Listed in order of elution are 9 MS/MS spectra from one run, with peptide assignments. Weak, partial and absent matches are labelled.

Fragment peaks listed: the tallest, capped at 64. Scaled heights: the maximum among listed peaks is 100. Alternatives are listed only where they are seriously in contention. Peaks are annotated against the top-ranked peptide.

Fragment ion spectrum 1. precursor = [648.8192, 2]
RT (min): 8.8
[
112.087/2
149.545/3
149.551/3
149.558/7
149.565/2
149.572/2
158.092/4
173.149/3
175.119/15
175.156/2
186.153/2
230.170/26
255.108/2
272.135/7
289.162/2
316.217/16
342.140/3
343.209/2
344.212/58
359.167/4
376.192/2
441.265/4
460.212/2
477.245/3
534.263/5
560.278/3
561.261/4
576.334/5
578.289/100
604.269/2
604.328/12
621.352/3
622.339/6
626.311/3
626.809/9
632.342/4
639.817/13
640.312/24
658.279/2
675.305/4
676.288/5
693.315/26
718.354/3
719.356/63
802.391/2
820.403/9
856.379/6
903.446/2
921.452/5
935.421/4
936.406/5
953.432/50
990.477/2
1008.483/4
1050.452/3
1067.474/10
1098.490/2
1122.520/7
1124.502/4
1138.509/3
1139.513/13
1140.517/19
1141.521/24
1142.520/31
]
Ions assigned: 175.119 is y1; 289.162 is y2; 376.192 is y3; 477.245 is y4; 578.289 is y5; 693.315 is y6; 856.379 is y7; 953.432 is y8; 344.212 is b1; 441.265 is b2; 604.328 is b3; 719.356 is b4; 820.403 is b5; 921.452 is b6; 1008.483 is b7; 1122.520 is b8; 158.092 is y1-NH3; 272.135 is y2-NH3; 359.167 is y3-NH3; 460.212 is y4-NH3; 560.278 is y5-H2O; 561.261 is y5-NH3; 675.305 is y6-H2O; 676.288 is y6-NH3; 935.421 is y8-H2O; 936.406 is y8-NH3; 802.391 is b5-H2O; 903.446 is b6-H2O; 990.477 is b7-H2O; 316.217 is a1; 576.334 is a3; 639.817 is parent-H2O(2+); 640.312 is parent-NH3(2+); 112.087 is imm R-NH3; 230.170 is cleaved tag
First choice: [TMT6plex]-NPYN[Deamidated]TTSNR
Reliability: firm
Lower-ranked matches: none
Chemical formula: C51[13C]4H86N15[15N]O20; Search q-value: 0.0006

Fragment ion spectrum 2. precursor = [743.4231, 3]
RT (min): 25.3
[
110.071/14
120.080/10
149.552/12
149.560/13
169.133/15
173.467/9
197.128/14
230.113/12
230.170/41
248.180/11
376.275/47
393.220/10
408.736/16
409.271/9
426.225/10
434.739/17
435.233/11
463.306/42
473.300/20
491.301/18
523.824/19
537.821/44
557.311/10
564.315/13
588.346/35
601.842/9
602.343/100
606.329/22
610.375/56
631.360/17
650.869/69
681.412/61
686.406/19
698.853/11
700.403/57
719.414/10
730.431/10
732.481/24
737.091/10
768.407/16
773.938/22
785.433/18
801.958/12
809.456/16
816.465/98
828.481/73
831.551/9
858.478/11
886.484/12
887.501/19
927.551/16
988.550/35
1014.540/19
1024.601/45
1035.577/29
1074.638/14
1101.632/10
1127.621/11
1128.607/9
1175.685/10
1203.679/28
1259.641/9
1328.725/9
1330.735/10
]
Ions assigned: 376.275 is y1; 463.306 is y2; 610.375 is y3; 681.412 is y4; 828.481 is y5; 927.551 is y6; 1024.601 is y7; 409.271 is b3(2+); 473.300 is b4(2+); 1074.638 is b5; 537.821 is b5(2+); 1203.679 is b6; 602.343 is b6(2+); 650.869 is b7(2+); 700.403 is b8(2+); 773.938 is b9(2+); 809.456 is b10(2+); 1175.685 is a6; 737.091 is parent-H2O(3+); 169.133 is int(PV-CO); 197.128 is int(PV); 120.080 is imm F; 230.170 is cleaved tag
First choice: [TMT6plex]-K[TMT6plex]VMQEEPVFAFSK[TMT6plex] as its M+1 isotope
Reliability: good
Lower-ranked matches: none
Chemical formula: C95[13C]12H170N19[15N]3O26S; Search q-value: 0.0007

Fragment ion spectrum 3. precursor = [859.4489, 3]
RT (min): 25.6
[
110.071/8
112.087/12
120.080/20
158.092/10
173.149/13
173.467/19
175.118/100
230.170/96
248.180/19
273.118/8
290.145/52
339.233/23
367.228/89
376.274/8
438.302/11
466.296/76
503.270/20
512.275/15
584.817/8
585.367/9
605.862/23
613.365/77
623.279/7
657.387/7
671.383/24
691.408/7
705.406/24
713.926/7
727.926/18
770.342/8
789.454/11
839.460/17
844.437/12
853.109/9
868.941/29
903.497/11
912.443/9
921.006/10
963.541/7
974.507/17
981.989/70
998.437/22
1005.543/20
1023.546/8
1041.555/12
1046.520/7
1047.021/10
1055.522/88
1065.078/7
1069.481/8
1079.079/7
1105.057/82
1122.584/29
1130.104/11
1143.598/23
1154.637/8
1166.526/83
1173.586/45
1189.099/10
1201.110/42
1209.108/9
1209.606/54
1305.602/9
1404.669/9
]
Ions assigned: 175.118 is y1; 290.145 is y2; 623.279 is y5; 770.342 is y6; 998.437 is y8; 1069.481 is y9; 1166.526 is y10; 868.941 is y15(2+); 981.989 is y17(2+); 1055.522 is y18(2+); 1105.057 is y19(2+); 367.228 is b1; 466.296 is b2; 613.365 is b3; 839.460 is b5; 1041.555 is b7; 1154.637 is b8; 705.406 is b10(2+); 789.454 is b12(2+); 903.497 is b14(2+); 1005.543 is b16(2+); 1079.079 is b17(2+); 1143.598 is b18(2+); 1201.110 is b19(2+); 158.092 is y1-NH3; 273.118 is y2-NH3; 1305.602 is y11-NH3; 1404.669 is y12-NH3; 1046.520 is y18-H2O(2+); 1023.546 is b7-H2O; 512.275 is b7-H2O(2+); 339.233 is a1; 438.302 is a2; 585.367 is a3; 853.109 is parent-H2O(3+); 110.071 is imm H; 112.087 is imm R-NH3; 120.080 is imm F; 230.170 is cleaved tag; 1047.021 is y18-H2O(2+) isotope
First choice: [TMT6plex]-HVFPETTIVRPAPMFGFEDR as its M+1 isotope
Reliability: firm
Lower-ranked matches: none
Chemical formula: C116[13C]4H180N29[15N]O31S; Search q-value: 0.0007

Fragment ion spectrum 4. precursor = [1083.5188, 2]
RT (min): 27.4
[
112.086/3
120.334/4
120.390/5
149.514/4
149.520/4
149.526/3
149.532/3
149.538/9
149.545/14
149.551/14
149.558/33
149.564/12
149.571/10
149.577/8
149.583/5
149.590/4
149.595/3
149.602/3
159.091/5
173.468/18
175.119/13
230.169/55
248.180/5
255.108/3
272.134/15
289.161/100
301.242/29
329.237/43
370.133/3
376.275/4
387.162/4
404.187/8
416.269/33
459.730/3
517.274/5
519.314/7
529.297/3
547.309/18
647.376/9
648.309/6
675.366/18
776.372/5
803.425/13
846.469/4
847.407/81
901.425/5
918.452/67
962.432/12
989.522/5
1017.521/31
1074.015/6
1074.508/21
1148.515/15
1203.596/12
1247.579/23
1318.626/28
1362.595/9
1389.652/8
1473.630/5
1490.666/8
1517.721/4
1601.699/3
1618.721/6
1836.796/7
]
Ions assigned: 175.119 is y1; 289.161 is y2; 404.187 is y3; 517.274 is y4; 648.309 is y5; 776.372 is y6; 847.407 is y7; 962.432 is y8; 1148.515 is y9; 1247.579 is y10; 1362.595 is y11; 1490.666 is y12; 1618.721 is y13; 1836.796 is y15; 329.237 is b1; 416.269 is b2; 547.309 is b3; 675.366 is b4; 803.425 is b5; 918.452 is b6; 1017.521 is b7; 1203.596 is b8; 1318.626 is b9; 1389.652 is b10; 1517.721 is b11; 272.134 is y2-NH3; 387.162 is y3-NH3; 1473.630 is y12-NH3; 1601.699 is y13-NH3; 529.297 is b3-H2O; 901.425 is b6-NH3; 301.242 is a1; 519.314 is a3; 647.376 is a4; 989.522 is a7; 1074.015 is parent-H2O(2+); 1074.508 is parent-NH3(2+); 112.086 is imm R-NH3; 159.091 is imm W; 230.169 is cleaved tag
First choice: [TMT6plex]-VSMQQDVWDAQMLDNR as its M+1 isotope
Reliability: firm
Lower-ranked matches: none
Chemical formula: C88[13C]4H146N25[15N]O30S2; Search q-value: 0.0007

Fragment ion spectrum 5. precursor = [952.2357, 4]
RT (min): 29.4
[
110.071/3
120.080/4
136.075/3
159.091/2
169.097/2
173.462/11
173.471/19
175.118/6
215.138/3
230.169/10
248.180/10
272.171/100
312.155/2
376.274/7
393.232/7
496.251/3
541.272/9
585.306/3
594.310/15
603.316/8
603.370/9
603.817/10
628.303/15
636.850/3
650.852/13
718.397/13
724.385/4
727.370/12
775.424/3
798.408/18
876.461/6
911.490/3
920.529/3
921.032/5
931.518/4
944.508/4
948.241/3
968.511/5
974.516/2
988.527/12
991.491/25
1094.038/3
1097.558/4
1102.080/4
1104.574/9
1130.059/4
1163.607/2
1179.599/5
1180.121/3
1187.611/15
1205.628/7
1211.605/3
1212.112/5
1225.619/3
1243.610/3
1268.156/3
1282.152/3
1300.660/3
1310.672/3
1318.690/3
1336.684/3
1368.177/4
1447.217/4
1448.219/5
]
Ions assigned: 175.118 is y1; 272.171 is y2; 541.272 is y5; 628.303 is y6; 727.370 is y7; 798.408 is y8; 911.490 is y9; 968.511 is y10; 1094.038 is y21(2+); 1243.610 is y24(2+); 393.232 is b1; 603.370 is b3; 718.397 is b4; 775.424 is b5; 876.461 is b6; 991.491 is b7; 1104.574 is b8; 1205.628 is b9; 988.527 is b16(2+); 1225.619 is b20(2+); 1282.152 is b21(2+); 1310.672 is b22(2+); 1368.177 is b23(2+); 1447.217 is b25(2+); 1336.684 is y14-H2O; 1211.605 is y24-CH4SO(2+); 1187.611 is b9-H2O; 215.138 is int(LT); 136.075 is imm Y; 230.169 is cleaved tag; 1212.112 is y24-CH4SO(2+) isotope
First choice: [TMT6plex]-YPIDGTDLTIEVATTRPETM[Oxidation]LGDTGIAVSPGDPR as its M+2 isotope
Reliability: firm
Lower-ranked matches: none
Chemical formula: C161[13C]4H268N41[15N]O58S; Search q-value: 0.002

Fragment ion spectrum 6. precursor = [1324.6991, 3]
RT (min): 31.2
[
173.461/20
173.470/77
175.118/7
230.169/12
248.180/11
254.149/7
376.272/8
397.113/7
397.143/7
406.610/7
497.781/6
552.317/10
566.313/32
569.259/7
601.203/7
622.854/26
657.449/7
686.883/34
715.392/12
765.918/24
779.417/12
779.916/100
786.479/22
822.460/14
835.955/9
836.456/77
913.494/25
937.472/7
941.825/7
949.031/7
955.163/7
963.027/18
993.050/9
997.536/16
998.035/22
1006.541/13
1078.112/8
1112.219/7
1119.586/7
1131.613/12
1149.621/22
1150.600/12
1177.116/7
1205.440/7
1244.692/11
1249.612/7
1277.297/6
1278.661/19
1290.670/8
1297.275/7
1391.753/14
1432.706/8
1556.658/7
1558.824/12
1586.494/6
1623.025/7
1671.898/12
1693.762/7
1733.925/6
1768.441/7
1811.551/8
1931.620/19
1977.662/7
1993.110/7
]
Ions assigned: 175.118 is y1; 786.479 is y7; 1149.621 is y10; 1278.661 is y11; 1391.753 is y12; 1150.600 is y21(2+); 497.781 is b4(2+); 1131.613 is b5; 566.313 is b5(2+); 1244.692 is b6; 622.854 is b6(2+); 686.883 is b7(2+); 715.392 is b8(2+); 1558.824 is b9; 779.916 is b9(2+); 1671.898 is b10; 836.456 is b10(2+); 913.494 is b12(2+); 963.027 is b13(2+); 1006.541 is b14(2+); 1119.586 is b16(2+); 1290.670 is b19(2+); 997.536 is b14-H2O(2+); 998.035 is b14-NH3(2+); 254.149 is int(PGV); 569.259 is int(PENVE); 230.169 is cleaved tag
First choice: [TMT6plex]-DK[TMT6plex]EYHLQGELPGVSPENVEIEFTDAQTIVVR as its M+1 isotope
Reliability: firm
Lower-ranked matches: none
Chemical formula: C171[13C]8H282N42[15N]2O57; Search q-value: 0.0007

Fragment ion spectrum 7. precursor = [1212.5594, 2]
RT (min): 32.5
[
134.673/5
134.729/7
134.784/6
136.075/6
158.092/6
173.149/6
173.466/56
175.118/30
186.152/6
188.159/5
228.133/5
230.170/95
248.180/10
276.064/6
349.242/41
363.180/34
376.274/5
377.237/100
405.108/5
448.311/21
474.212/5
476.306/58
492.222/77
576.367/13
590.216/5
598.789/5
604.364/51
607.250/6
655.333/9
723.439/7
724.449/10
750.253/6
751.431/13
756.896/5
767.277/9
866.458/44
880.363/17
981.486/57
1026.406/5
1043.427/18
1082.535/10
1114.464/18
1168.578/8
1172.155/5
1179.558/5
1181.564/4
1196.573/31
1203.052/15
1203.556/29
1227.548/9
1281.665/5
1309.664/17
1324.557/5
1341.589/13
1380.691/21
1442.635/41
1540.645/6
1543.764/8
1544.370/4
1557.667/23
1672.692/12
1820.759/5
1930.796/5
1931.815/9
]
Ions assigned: 175.118 is y1; 363.180 is y3; 492.222 is y4; 607.250 is y5; 767.277 is y6; 880.363 is y7; 1043.427 is y8; 1114.464 is y9; 1227.548 is y10; 1341.589 is y11; 1442.635 is y12; 1557.667 is y13; 1672.692 is y14; 377.237 is b1; 476.306 is b2; 604.364 is b3; 751.431 is b4; 866.458 is b5; 981.486 is b6; 1082.535 is b7; 1196.573 is b8; 1309.664 is b9; 1380.691 is b10; 1543.764 is b11; 158.092 is y1-NH3; 474.212 is y4-H2O; 590.216 is y5-NH3; 750.253 is y6-NH3; 1026.406 is y8-NH3; 1324.557 is y11-NH3; 1540.645 is y13-NH3; 1930.796 is y16-NH3; 1179.558 is b8-NH3; 349.242 is a1; 448.311 is a2; 576.367 is a3; 723.439 is a4; 1168.578 is a8; 1281.665 is a9; 1203.052 is parent-H2O(2+); 1203.556 is parent-NH3(2+); 228.133 is int(VQ); 276.064 is int(C[Carbamidomethyl]D); 405.108 is int(C[Carbamidomethyl]DE); 136.075 is imm Y; 230.170 is cleaved tag; 1931.815 is y16-NH3 isotope
First choice: [TMT6plex]-FVQFDDTNLAYLC[Carbamidomethyl]DEGMR as its M+1 isotope
Reliability: firm
Lower-ranked matches: none
Chemical formula: C103[13C]4H160N25[15N]O34S2; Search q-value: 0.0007

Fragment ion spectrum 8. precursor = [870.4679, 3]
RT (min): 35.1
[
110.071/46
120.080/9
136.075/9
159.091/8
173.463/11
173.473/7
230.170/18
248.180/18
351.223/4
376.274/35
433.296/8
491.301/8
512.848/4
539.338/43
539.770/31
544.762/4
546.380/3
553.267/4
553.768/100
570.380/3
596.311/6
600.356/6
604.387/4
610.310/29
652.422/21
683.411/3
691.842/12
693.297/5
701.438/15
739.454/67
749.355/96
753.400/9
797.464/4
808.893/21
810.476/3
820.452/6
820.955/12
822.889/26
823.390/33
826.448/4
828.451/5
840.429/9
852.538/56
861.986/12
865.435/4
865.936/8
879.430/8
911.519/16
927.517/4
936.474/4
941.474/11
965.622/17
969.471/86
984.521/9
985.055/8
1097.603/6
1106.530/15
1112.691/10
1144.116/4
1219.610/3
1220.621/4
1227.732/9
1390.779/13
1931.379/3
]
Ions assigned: 376.274 is y1; 539.338 is y2; 652.422 is y3; 739.454 is y4; 852.538 is y5; 965.622 is y6; 1112.691 is y7; 1390.779 is y9; 753.400 is b5; 840.429 is b6; 969.471 is b7; 1106.530 is b8; 553.768 is b8(2+); 1219.610 is b9; 610.310 is b9(2+); 691.842 is b10(2+); 749.355 is b11(2+); 822.889 is b12(2+); 879.430 is b13(2+); 984.521 is y14-H2O(2+); 544.762 is b8-H2O(2+); 941.474 is a7; 110.071 is imm H; 120.080 is imm F; 136.075 is imm Y; 230.170 is cleaved tag; 823.390 is b12(2+) isotope; 1220.621 is b9 isotope
First choice: [TMT6plex]-Q[Ammonia-loss]VSPESEHIYDFILSLYK[TMT6plex]
Reliability: fair
Lower-ranked matches: none

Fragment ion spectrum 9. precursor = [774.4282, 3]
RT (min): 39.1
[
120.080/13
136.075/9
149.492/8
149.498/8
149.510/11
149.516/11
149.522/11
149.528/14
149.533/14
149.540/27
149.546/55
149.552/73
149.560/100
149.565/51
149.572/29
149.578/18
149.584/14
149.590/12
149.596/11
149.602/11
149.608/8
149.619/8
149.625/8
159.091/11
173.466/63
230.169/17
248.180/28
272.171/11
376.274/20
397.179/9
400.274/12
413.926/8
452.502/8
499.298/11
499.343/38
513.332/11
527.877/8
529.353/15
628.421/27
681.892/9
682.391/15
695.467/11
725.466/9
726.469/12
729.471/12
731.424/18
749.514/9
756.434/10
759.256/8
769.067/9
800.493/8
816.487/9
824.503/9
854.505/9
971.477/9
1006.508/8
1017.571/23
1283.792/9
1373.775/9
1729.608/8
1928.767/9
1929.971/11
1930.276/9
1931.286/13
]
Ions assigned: 272.171 is y2; 499.298 is y4; 725.466 is y6; 854.505 is y7; 1017.571 is y8; 529.353 is b3; 628.421 is b4; 729.471 is b5; 136.075 is imm Y; 230.169 is cleaved tag; 726.469 is y6 isotope
First choice: [TMT6plex]-SVLVTSSADGGVYELINLPR as its M+2 isotope
Reliability: good
Lower-ranked matches: none
Chemical formula: C100[13C]4H172N25[15N]O33; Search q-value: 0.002

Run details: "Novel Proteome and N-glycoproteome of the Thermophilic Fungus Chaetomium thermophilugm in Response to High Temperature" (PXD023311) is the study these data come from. Sample organism: Thermochaetoides thermophila. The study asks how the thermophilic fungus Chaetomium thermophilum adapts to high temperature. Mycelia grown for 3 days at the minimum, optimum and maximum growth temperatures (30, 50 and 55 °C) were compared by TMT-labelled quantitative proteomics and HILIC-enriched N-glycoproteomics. Cleavage enzyme: trypsin. Acquisition: HCD on Q Exactive Plus.